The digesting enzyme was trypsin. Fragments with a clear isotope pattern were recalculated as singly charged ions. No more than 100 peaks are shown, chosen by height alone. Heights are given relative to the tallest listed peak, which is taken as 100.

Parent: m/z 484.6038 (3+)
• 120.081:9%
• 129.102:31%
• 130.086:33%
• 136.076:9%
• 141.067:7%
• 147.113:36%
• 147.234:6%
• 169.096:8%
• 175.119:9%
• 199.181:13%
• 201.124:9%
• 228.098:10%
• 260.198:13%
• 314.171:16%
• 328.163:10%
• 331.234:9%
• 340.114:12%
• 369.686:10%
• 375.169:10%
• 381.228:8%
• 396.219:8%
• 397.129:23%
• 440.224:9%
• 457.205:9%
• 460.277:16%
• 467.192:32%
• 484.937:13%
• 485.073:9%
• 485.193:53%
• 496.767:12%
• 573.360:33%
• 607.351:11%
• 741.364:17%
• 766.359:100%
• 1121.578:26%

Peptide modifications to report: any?
Negative.

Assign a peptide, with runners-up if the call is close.
#1 THRENQILEALK, 0.99

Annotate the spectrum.
147.113 is y1, 260.198 is y2, 331.234 is y3, 460.277 is y4, 573.360 is y5, 607.351 is y10^2, 766.359 is b6, 440.224 is b7^2, 496.767 is b8^2, 1121.578 is b9, 129.102 is y1-H2O, 130.086 is y1-NH3, 375.169 is b6-NH3^2, 314.171 is int LEA

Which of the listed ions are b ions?
b6, b7, b8 and b9.

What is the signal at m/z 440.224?
Ion b7^2 is the peak at m/z 440.224: the first 7 residues (THRENQI), charge 2+.

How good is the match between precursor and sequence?
The calculated value is m/z 484.6037, and the resulting error is +0.2 ppm.